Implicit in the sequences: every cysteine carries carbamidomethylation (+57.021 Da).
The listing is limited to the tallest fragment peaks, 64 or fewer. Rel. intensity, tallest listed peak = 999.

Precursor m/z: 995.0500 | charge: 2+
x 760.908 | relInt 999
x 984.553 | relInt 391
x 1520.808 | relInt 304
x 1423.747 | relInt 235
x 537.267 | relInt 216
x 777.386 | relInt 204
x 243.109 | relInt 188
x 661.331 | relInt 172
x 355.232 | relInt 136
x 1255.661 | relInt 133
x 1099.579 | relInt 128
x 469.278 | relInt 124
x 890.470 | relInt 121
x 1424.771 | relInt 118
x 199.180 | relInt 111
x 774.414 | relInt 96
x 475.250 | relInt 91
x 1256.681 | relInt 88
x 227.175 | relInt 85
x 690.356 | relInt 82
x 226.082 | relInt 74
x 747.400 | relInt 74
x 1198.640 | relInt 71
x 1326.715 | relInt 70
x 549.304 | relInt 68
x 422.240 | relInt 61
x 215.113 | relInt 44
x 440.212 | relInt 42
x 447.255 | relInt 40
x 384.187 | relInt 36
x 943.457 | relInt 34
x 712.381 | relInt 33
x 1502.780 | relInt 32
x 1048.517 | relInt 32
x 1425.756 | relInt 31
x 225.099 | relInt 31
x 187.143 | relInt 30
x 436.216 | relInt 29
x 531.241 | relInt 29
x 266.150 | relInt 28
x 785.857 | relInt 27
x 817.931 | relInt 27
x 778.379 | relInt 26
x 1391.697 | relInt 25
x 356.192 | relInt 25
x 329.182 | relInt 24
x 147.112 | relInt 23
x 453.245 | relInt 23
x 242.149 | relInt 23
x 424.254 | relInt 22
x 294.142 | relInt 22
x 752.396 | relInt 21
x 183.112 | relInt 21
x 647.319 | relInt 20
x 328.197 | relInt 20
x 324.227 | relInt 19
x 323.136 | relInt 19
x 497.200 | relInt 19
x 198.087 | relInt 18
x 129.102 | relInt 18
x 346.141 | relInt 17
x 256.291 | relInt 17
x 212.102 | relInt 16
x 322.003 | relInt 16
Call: LLQNPPAGVDPIIWEQAK
Posterior probability: 99%
Calculated monoisotopic mass: 1988.0731 Da
Precursor mass error: +6.2 ppm
Explained intensity: 76%
Species: Homo sapiens
Neutral mass: 1988.085 Da
Identified fragments: 760.908 y14^2, 984.553 y8, 1520.808 y14, 1423.747 y13, 537.267 int(PPAGVD), 243.109 int(QN), 661.331 y5, 355.232 b3, 1255.661 y11, 1099.579 y9, 469.278 b4, 199.180 a2, 774.414 y6, 475.250 y4, 227.175 b2, 1198.640 y10, 1326.715 y12, 549.304 b5-NH3, 422.240 int(PPAGV), 215.113 int(QN-CO), 440.212 int(PAGVD), 712.381 y13^2, 1502.780 y14-H2O, 266.150 int(PPA), 817.931 y15^2, 356.192 int(LQN), 329.182 y3-NH3, 147.112 y1, 453.245 int(LQNP), 242.149 int(LQ), 752.396 y14-NH3^2, 328.197 y3-H2O, 324.227 int(PII), 129.102 y1-H2O, 212.102 int(NP)

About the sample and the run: Organism(s): Homo sapiens. Fragmentation by HCD.